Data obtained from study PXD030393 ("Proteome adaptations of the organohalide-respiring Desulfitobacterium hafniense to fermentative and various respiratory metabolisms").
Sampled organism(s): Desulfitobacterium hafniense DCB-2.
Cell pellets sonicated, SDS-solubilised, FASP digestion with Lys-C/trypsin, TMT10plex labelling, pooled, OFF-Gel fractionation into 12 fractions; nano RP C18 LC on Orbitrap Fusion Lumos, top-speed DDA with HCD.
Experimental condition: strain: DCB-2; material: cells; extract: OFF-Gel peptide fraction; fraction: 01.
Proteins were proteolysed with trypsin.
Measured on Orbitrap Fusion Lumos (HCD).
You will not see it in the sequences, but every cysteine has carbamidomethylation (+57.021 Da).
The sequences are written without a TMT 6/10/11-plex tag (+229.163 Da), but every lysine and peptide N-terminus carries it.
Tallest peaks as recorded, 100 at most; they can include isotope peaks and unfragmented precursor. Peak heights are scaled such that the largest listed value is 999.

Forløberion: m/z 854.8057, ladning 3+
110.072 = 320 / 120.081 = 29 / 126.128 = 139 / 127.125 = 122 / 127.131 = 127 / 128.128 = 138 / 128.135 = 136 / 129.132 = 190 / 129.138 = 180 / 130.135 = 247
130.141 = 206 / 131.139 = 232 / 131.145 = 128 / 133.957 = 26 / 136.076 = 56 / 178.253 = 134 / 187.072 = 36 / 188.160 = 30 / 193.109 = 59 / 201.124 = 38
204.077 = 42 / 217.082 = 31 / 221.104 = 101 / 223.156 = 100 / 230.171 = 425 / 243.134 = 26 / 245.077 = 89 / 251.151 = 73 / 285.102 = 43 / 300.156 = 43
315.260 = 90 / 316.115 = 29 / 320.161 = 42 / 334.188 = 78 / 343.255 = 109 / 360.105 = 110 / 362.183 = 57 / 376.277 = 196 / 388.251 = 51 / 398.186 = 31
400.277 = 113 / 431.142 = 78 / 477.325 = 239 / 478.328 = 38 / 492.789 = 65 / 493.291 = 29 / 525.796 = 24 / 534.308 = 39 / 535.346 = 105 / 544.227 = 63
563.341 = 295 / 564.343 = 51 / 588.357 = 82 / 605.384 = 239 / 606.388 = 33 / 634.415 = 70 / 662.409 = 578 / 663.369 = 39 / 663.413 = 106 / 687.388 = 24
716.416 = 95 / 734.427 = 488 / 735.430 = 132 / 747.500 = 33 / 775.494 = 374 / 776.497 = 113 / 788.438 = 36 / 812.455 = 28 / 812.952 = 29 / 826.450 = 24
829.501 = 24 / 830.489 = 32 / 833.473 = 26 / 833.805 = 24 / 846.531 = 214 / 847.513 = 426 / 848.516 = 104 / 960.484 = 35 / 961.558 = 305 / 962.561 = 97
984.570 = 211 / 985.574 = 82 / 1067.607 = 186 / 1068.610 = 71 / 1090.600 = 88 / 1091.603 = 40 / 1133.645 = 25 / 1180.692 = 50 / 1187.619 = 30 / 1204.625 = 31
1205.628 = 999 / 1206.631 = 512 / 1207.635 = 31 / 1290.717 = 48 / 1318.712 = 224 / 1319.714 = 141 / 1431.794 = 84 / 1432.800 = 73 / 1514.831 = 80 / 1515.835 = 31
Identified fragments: y1 +K = 376.277, y2 +T = 477.325, y3 +Q = 605.384, y4 +E = 734.427, y5 +L = 847.513, y6 +H = 984.570, y6++ = 492.789, b1 +I = 343.255, b2 +G = 400.277, b3 +Y = 563.341, b4 +V = 662.409, b5 +L = 775.494, b6 +A = 846.531, b7 +D = 961.558, b8 +E = 1090.600, b9 +D = 1205.628, b10 +I = 1318.712, b11 +I = 1431.794, y3-NH3 = 588.357, y4-H2O = 716.416, y5-H2O = 829.501, y5-NH3 = 830.489, y7-CH4SO = 1067.607, y8-CH4SO = 1180.692, b9-H2O = 1187.619, b12-CH4SO = 1514.831, a1 = 315.260, a3 = 535.346, a4 = 634.415, a5 = 747.500, a10 = 1290.717, precursor-CH4SO+++ = 833.473, int(AD) = 187.072, int(DE-CO) = 217.082, int(HL-CO) = 223.156, int(LE) = 243.134, int(DE) = 245.077, int(HL) = 251.151, int(M[Oxidation]H) = 285.102, int(LAD) = 300.156, int(ADE) = 316.115, int(GYV) = 320.161, int(DED) = 360.105, int(IM[Oxidation]H) = 398.186, int(ADED) = 431.142, Imm-H = 110.072, Imm-Y = 136.076, intact tag = 230.171, reporter ion = 126.128, reporter ion = 127.125, reporter ion = 127.131, reporter ion = 128.128, reporter ion = 128.135, reporter ion = 129.132, reporter ion = 129.138, reporter ion = 130.135, reporter ion = 130.141, reporter ion = 131.139, reporter ion = 131.145, y2 iso1 = 478.328, y6++ iso1 = 493.291, b3 iso1 = 564.343, y3 iso1 = 606.388, b4 iso1 = 663.413, y4 iso1 = 735.430, b5 iso1 = 776.497, precursor-CH4SO+++ iso1 = 833.805, y5 iso1 = 848.516, b7 iso1 = 962.561, y6 iso1 = 985.574, y7-CH4SO iso1 = 1068.610, b8 iso1 = 1091.603, b9 iso1 = 1206.631, b9 iso2 = 1207.635, b10 iso1 = 1319.714, b11 iso1 = 1432.800, b12-CH4SO iso1 = 1515.835
Assignment: IGYVLADEDIIM[Oxidation]HLEQTK [high, 99%]
Modified residues: oxidation on M12
Calculated monoisotopic mass: 2561.3817 Da
Protein: Putative transcriptional regulator, GntR family (Dhaf_3288, B8G2F6)
Location: 239-256
Protein's organism: Desulfitobacterium hafniense
Precursor neutral mass: 2561.395 Da
Stretches of unproven order: none